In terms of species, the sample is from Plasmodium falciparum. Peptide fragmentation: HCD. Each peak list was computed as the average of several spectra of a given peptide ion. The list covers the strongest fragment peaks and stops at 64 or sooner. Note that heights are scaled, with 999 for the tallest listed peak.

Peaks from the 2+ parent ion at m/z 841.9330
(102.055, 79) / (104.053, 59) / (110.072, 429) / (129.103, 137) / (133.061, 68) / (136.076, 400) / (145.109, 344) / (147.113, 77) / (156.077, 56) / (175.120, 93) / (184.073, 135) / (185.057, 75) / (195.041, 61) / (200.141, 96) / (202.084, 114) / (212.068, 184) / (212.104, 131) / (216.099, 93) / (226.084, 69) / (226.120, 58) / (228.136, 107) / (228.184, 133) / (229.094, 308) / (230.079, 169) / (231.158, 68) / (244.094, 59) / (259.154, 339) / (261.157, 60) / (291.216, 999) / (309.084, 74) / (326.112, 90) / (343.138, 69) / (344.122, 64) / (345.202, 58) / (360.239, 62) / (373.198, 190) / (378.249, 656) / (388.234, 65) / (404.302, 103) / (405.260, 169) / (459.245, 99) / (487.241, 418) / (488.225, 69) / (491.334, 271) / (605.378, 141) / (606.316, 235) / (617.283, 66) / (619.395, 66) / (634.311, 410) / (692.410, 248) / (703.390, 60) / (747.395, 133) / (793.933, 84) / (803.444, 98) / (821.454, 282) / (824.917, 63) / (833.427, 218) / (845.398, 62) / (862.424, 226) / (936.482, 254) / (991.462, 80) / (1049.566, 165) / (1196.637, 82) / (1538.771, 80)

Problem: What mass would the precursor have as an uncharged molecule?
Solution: Using (m/z − 1.00728) × 2, the mass is 1681.851 Da.

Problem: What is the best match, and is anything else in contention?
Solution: (+144.10)-NNNFLDESNLSK(+144.10), 0.99

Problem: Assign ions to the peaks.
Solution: 291.216 (y1), 378.249 (y2), 487.241 (b3), 634.311 (b4), 145.109 (cleaved tag), 259.154 (b1), 229.094 (int NN), 821.454 (y6), 491.334 (y3), 936.482 (y7), 692.410 (y5), 606.316 (a4), 862.424 (b6), 833.427 (prec-NH3^2+), 373.198 (b2), 1049.566 (y8), 605.378 (y4), 184.073 (int SN-H2O), 747.395 (b5), 202.084 (int SN), 228.136 (int NL), 459.245 (a3), 803.444 (y6-H2O), 200.141 (int NL-CO), 1196.637 (y9), 991.462 (b7), 102.055 (imm(E)), 231.158 (a1), 617.283 (b4-NH3), 845.398 (b6-NH3), 360.239 (y2-H2O), 261.157 (int FL), 345.202 (a2)

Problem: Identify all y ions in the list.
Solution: y1, y2, y3, y4, y5, y6, y7, y8 and y9.